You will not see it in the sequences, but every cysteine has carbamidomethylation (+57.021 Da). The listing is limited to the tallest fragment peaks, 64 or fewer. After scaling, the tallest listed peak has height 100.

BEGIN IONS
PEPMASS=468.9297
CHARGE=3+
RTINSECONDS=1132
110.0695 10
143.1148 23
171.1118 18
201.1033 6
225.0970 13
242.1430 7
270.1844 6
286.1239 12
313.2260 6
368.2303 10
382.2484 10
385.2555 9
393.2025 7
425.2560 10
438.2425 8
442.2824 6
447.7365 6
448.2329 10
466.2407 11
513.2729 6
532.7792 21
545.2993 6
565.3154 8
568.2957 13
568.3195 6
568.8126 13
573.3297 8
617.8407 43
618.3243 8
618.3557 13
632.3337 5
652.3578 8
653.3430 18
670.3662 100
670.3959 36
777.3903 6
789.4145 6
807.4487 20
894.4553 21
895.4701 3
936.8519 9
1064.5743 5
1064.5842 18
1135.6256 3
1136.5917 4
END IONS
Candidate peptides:
- AVVAGLSHPMGPLR | 0.99
Molecular formula: C62H105N19O16S
Calculated monoisotopic mass: 1403.7707 Da
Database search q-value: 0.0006
Stretches of unproven order: A1-V2, G5-L6, S7-H8, P9-M10, P12-R14
Annotation:
y3 385.2555
y4 442.2824
y6 670.3662
y8 894.4553
y8^2 447.7365
y10 1064.5743
y10^2 532.7792
y11 1135.6256
y11^2 568.2957
y12^2 617.8407
b2 171.1118
b3 270.1844
y3-17 368.2303
y4-17 425.2560
y6-17 653.3430
internal SH 225.0970
internal PMG 286.1239
immonium H 110.0695

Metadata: Sample conditions: organism: Mycobacterium bovis BCG; medium: Sauton medium; extract: SDS-PAGE gel band, in-gel trypsin digest. Cleavage enzyme: trypsin. The instrument used was TripleTOF 5600.